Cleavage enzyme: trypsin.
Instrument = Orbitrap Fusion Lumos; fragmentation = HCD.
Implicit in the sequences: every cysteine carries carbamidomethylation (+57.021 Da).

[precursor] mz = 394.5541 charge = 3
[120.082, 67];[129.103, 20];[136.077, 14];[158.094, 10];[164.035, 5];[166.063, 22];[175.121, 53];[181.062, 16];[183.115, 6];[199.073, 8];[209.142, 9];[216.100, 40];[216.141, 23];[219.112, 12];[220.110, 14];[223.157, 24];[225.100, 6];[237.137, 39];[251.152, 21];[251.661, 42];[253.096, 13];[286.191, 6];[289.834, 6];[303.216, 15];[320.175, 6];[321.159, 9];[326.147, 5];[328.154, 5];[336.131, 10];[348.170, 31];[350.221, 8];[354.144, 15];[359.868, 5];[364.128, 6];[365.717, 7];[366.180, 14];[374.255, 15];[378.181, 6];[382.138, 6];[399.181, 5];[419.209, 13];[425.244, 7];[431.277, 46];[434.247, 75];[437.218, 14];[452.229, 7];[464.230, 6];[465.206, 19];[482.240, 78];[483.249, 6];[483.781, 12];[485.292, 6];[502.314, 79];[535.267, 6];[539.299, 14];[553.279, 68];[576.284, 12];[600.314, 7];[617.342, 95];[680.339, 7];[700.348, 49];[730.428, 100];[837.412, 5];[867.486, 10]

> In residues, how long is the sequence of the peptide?
Residues: 11.

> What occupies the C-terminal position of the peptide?
Residue: arginine (R).

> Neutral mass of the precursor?
1180.640 Da, which is the difference m/z − 1.00728 multiplied by 3.

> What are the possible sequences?
* SQVHLDAGAKR	99%

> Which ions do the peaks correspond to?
[(175.12, "y1"), (303.22, "y2"), (374.26, "y3"), (431.28, "y4"), (216.14, "y4²⁺"), (502.31, "y5"), (251.66, "y5²⁺"), (617.34, "y6"), (730.43, "y7"), (365.72, "y7²⁺"), (867.49, "y8"), (434.25, "y8²⁺"), (289.83, "y8³⁺"), (483.78, "y9²⁺"), (216.10, "b2"), (452.23, "b4"), (680.34, "b6"), (158.09, "y1-NH3"), (286.19, "y2-NH3"), (485.29, "y5-NH3"), (600.31, "y6-NH3"), (425.24, "y8-H2O²⁺"), (539.30, "y10-NH3²⁺"), (199.07, "b2-NH3"), (209.14, "int VH-CO"), (223.16, "int HL-CO"), (237.14, "int VH"), (251.15, "int HL"), (350.22, "int VHL"), (366.18, "int HLD"), (437.22, "int HLDA")]